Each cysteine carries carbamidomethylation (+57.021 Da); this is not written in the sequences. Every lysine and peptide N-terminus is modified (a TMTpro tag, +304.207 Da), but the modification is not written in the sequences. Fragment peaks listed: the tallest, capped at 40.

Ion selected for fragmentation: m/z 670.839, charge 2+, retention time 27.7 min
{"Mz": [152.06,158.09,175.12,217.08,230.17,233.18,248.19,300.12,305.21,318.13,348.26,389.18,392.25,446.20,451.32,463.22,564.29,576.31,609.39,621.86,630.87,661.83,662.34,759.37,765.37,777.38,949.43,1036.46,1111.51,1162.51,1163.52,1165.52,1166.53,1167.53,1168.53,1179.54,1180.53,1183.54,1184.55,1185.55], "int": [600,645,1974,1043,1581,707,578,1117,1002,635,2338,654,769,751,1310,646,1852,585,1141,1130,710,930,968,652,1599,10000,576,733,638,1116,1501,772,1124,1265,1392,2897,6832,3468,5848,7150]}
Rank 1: SGDGGSLGSGSR
Estimated confidence: 0.90
PTMs: only the fixed ones
Calculated mass: 1339.6653 Da
Bond coverage: 5 of 11
From protein: Protein CDV3 (Cdv3, Q4VAA2)
Organism: Mus musculus
Precursor neutral mass: 1339.663 Da
Identified fragments: {"y1-NH3": 158.09, "y1": 175.12, "whole tag": 305.21, "y4-NH3": 389.18, "b1": 392.25, "y5-NH3": 446.20, "y5": 463.22, "b3": 564.29, "y6": 576.31, "precursor-H2O 2+": 661.83, "precursor-H2O 2+ iso1": 662.34, "y9-H2O": 759.37, "b6": 765.37, "y9": 777.38, "y11": 949.43}

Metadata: Material from Mus musculus was analysed. Pancreas ground under liquid nitrogen, lysed with SDC, S-trap tryptic digestion, TMTpro 16-plex labelling, Fe-NTA phosphopeptide enrichment, nanoLC Orbitrap Fusion Lumos with FAIMS, DDA hrMS2. Sample conditions: material: pancreas tissue; extract: phosphopeptide enrichment (Fe-NTA). Digestion of the proteins employed trypsin. Mass spectrometer: Orbitrap Fusion Lumos. Fragmentation method: HCD.